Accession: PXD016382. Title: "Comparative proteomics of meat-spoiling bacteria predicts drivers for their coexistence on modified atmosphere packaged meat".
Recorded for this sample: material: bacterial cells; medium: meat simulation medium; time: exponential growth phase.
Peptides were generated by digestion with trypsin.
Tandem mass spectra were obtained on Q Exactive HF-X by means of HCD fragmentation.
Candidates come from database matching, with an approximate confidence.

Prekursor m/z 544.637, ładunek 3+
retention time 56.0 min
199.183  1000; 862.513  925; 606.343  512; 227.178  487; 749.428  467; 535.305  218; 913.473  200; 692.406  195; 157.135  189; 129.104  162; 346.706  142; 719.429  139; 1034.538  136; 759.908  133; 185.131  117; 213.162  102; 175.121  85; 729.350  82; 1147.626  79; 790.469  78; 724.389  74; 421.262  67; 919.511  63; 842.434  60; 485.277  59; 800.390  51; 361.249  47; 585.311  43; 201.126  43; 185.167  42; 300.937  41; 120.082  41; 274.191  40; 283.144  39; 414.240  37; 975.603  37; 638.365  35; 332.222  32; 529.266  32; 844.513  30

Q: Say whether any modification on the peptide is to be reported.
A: None to report.

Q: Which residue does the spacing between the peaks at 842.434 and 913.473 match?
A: The match is alanine (A): gap 71.039, residue mass 71.037.

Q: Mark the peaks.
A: 606.34 [y5] | 535.31 [y4] | 913.47 [b9] | 157.14 [a2] | 719.43 [y6] | 1034.54 [y9] | 759.91 [y14++] | 185.13 [b2] | 175.12 [y1] | 1147.63 [y10] | 790.47 [y7] | 724.39 [y13++] | 421.26 [y3] | 919.51 [y8] | 842.43 [b8] | 485.28 [b5] | 120.08 [F immonium] | 274.19 [y2] | 414.24 [internal GDKL] | 638.37 [y11++]

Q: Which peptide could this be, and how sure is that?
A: IAGDKLDEAIANFVR
Reliability: 99%